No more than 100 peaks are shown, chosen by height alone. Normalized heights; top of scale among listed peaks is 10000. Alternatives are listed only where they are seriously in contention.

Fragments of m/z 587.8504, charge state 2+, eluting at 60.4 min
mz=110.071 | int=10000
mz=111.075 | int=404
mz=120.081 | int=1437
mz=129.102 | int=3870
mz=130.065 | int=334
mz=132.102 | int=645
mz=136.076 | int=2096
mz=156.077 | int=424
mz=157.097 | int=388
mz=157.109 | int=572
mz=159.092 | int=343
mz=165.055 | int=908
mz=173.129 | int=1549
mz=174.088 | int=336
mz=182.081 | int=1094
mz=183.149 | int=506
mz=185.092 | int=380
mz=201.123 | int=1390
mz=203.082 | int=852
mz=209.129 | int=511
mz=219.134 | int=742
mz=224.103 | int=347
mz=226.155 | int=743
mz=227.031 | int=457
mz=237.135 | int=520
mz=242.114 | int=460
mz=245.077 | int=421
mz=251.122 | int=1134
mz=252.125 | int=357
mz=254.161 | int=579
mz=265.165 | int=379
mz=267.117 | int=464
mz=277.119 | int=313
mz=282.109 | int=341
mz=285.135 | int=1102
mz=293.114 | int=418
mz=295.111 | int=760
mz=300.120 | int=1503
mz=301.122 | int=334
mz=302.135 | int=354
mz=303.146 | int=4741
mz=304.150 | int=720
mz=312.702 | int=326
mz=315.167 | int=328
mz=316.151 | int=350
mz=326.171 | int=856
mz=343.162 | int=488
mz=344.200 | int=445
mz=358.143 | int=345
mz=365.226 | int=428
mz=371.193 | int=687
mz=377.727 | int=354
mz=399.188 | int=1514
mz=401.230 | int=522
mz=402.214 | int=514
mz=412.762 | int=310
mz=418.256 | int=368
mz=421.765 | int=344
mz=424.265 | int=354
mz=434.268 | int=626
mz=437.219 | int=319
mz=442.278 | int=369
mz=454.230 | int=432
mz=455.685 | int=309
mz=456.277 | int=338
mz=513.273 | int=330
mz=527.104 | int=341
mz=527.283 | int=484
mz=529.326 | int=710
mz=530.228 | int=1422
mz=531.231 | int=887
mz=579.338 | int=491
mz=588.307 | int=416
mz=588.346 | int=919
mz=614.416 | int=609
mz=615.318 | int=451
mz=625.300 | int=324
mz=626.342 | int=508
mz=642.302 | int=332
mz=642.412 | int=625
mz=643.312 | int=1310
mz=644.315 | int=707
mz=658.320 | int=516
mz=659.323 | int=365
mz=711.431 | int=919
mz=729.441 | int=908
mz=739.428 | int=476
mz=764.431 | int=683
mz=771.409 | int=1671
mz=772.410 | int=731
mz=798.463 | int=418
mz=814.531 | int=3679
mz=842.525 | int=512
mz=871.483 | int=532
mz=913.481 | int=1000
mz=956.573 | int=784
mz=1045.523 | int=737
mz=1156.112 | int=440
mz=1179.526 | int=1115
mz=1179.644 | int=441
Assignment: RPFKISLNSL - near certain
Modified residues: none
Molecular formula: C54H91N15O14
Precursor mass error: -0.6 ppm
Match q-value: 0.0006
Organism: Homo sapiens
Stretches of unproven order: R1-P2
Ion assignments:
132.102,y1
219.134,y2
254.161,b2
401.230,b3
529.326,b4
642.412,b5
729.441,b6
365.226,b6 2+
842.525,b7
421.765,b7 2+
956.573,b8
201.123,y2-H2O
315.167,y3-H2O
316.151,y3-NH3
237.135,b2-NH3
312.702,b5-H2O 2+
711.431,b6-H2O
412.762,b7-H2O 2+
614.416,a5
814.531,a7
579.338,parent-NH3 2+
120.081,imm. F
Apparently also in the isolation window: KPSDVMLVHF (2+, m/z 586.81): b2 226.155, y2 303.146, y3 402.214, b5 527.283, b6 658.320, b7 771.409

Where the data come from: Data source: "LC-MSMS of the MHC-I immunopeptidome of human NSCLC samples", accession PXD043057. Sample from Homo sapiens. Sample details: material: lung tumor tissue; clinical group: non-small cell lung carcinoma; extract: MHC class I immunoprecipitation (W6/32), eluted peptides. Digestion enzyme: none used. Instrument: orbitrap.